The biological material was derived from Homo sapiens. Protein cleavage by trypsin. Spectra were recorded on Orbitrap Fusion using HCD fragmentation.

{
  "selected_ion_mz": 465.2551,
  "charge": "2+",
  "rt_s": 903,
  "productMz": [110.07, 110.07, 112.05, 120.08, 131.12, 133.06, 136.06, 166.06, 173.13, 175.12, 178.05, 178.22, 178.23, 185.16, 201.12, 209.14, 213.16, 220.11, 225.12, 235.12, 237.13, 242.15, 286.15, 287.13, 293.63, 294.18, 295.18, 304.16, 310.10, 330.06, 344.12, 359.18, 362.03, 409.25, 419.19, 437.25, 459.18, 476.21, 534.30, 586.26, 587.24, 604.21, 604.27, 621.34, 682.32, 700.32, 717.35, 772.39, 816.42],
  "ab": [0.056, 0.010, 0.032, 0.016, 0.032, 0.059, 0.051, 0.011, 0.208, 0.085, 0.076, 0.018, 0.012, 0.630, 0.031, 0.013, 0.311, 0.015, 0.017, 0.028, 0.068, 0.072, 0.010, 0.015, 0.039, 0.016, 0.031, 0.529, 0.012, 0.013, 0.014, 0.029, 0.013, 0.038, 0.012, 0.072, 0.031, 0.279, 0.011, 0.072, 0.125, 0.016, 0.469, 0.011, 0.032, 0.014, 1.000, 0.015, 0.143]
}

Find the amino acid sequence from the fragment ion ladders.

With m/z 465.2551 and charge 2+, the precursor has a neutral mass of 928.496 Da.

From a start of water plus a proton (19.018), the y ions read from the C-terminal end:
y1 175.12: +156.10 = R
y2 304.16: +129.04 = E
y3 419.19: +115.03 = D
y4 476.21: +57.02 = G
y5 604.27: +128.06 = Q
y6 717.35: +113.08 = L/I
y7 816.42: +99.07 = V
Taking the last y ion from MH+ leaves 113.08 = L/I

Result: LVIQGDER, 928.498 Da (calculated). The steps do not tell L from I, so the letters chosen there are not shown by the ladders.

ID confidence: high
Identified fragments: 175.12 y1 | 185.16 a2 | 213.16 b2 | 242.15 internal IQ | 286.15 y2-H2O | 287.13 y2-NH3 | 293.63 y5-H2O++ | 304.16 y2 | 359.18 y6++ | 419.19 y3 | 459.18 y4-NH3 | 476.21 y4 | 586.26 y5-H2O | 587.24 y5-NH3 | 604.27 y5 | 700.32 y6-NH3 | 717.35 y6 | 816.42 y7